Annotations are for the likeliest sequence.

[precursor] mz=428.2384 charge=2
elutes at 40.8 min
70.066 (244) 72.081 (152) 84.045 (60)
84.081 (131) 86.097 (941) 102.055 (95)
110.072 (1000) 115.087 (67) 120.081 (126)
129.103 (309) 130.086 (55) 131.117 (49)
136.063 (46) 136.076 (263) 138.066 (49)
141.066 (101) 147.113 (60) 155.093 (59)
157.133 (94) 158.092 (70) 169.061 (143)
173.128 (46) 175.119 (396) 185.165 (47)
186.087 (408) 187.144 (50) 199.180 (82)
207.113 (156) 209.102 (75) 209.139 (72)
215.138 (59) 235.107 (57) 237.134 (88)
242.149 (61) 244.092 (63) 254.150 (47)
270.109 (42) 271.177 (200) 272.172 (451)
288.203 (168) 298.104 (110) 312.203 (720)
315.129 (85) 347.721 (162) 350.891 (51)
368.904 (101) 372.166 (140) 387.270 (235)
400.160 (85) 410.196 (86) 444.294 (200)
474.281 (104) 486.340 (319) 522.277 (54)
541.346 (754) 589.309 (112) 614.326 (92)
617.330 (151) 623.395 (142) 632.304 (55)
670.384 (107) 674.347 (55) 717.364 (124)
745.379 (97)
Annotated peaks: imm. P at 70.066, imm. V at 72.081, imm. E-H2O at 84.045, imm. L/I at 86.097, imm. E at 102.055, a2 at 158.092, b2-NH3 at 169.061, y1 at 175.119, b2 at 186.087, int PGV at 254.150, y5++ at 271.177, y2 at 288.203, b3-NH3 at 298.104, b3 at 315.129, y3 at 387.270, y4 at 444.294, y5 at 541.346, y6 at 670.384
Sequence: ANEPGVLR
How sure: 0.99
Precursor error: +1.4 ppm
Matched intensity: 41%
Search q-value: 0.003
From protein: Calmegin (Clgn, P52194)
Residues: 453-460
Precursor neutral mass: 854.462 Da
Order not fixed by the main ion series: A1-N2

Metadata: The sample material stems from Mus musculus. The study characterises the in vivo interactome of the testis-specific intramembrane protease SPPL2c. SPPL2c complexes were immunoprecipitated with anti-SPPL2c beads from testis lysates of wild type and SPPL2c-deficient mice and analysed by label-free LC-MS/MS to find co-purified partners. The digesting enzyme was trypsin. For these measurements the instrument was Q Exactive HF.